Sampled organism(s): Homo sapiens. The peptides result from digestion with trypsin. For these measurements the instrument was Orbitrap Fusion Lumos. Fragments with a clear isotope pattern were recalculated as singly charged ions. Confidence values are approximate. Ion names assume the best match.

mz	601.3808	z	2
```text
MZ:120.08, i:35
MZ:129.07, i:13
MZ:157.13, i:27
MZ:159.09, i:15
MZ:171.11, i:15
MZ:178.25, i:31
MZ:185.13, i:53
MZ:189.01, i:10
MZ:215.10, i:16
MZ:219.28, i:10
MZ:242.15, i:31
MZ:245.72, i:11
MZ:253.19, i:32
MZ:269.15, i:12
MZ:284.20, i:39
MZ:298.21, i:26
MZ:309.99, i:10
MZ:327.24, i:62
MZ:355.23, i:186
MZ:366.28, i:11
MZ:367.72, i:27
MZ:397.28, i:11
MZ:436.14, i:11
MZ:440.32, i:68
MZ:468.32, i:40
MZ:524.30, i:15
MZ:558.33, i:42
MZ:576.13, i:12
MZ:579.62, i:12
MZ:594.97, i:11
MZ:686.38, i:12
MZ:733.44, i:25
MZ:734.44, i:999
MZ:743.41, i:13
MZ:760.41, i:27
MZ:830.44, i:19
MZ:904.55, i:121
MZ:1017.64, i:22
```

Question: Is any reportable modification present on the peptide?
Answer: Yes. To be listed: a heavy SILAC label on R11.

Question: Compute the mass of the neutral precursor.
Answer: Mass (neutral) 1200.747 Da, computed as (m/z − 1.00728) × 2.

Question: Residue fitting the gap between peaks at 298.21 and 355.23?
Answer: The separation is 57.02, consistent with glycine (G) at residue mass 57.02.

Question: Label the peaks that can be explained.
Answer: 524.30 -> y4, 734.44 -> y6, 367.72 -> y6 2+, 185.13 -> b2, 298.21 -> b3, 355.23 -> b4, 468.32 -> b5, 904.55 -> b9, 1017.64 -> b10, 157.13 -> a2, 327.24 -> a4, 440.32 -> a5, 171.11 -> internal LG, 242.15 -> internal ALG, 284.20 -> internal LGI

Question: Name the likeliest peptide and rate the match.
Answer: LALGIPLPELR(+10.01)
Chance of being right: 99%
Could also be: none

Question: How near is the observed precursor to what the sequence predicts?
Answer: m/z calculated: 601.3808. Resulting error: +0.1 ppm.

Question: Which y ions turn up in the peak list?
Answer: y4 and y6.

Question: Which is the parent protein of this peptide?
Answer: Multifunctional protein CAD (CAD, P27708), residues 709 to 719.